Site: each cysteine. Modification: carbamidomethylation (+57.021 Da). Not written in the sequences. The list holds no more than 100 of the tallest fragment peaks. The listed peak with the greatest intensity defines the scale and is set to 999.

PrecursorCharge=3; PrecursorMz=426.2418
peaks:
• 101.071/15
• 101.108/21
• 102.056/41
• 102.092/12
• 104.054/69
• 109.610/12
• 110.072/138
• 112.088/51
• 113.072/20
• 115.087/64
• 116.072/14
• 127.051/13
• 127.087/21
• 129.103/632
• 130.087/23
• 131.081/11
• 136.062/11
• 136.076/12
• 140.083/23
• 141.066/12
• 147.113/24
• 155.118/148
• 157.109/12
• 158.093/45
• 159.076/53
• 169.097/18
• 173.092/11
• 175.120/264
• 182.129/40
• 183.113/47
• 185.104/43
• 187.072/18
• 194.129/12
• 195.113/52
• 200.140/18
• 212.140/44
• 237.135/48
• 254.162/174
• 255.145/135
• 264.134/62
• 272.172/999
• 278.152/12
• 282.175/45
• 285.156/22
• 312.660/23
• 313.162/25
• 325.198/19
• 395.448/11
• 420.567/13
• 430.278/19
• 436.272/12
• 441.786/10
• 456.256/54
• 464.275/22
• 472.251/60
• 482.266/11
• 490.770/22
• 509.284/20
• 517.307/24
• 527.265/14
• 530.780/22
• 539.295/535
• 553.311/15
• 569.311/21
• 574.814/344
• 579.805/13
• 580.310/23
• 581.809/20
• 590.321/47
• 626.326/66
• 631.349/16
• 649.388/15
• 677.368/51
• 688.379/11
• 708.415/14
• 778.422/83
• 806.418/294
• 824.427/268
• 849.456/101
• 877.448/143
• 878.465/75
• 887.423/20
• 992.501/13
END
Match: KAPRPTGPAEPR (confidence 0.99)
Molecular formula: C55H93N19O16
Calculated monoisotopic mass: 1275.7048 Da
Error: -0.9 ppm
Bond coverage: 9 of 11
Species: Neurospora crassa
Observed mass: 1275.704 Da
Stretches of unproven order: P5-T6, A9-E10
Fragment ions: a1 at 101.108 | imm(E) at 102.056 | imm(R-NH3) at 112.088 | int(TG-CO) at 131.081 | int(TG-H2O) at 141.066 | y1-H2O at 157.109 | y1-NH3 at 158.093 | int(TG) at 159.076 | int(AP) at 169.097 | y1 at 175.120 | b2-H2O at 182.129 | b2-NH3 at 183.113 | b2 at 200.140 | y2-H2O at 254.162 | y2-NH3 at 255.145 | y2 at 272.172 | y5^2+ at 285.156 | int(APR) at 325.198 | precursor-NH3^3+ at 420.567 | b4-NH3 at 436.272 | y4 at 472.251 | y9^2+ at 490.770 | int(PRPTG) at 509.284 | y10-NH3^2+ at 530.780 | y10^2+ at 539.295 | y5 at 569.311 | y11^2+ at 574.814 | y6 at 626.326 | b7 at 708.415 | y8-H2O at 806.418 | y8 at 824.427

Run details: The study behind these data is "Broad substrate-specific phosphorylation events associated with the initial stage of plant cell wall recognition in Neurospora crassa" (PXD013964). The sample analysed here came from Neurospora crassa. Conditions of this sample: strain: FGSC 2489; genotype: wild type; medium: Vogel's salts, pre-grown on 2% sucrose; treatment: D-xylose; dose: 2 mM; time: 2 minute. Proteins were proteolysed with trypsin. Spectrometer: Q Exactive.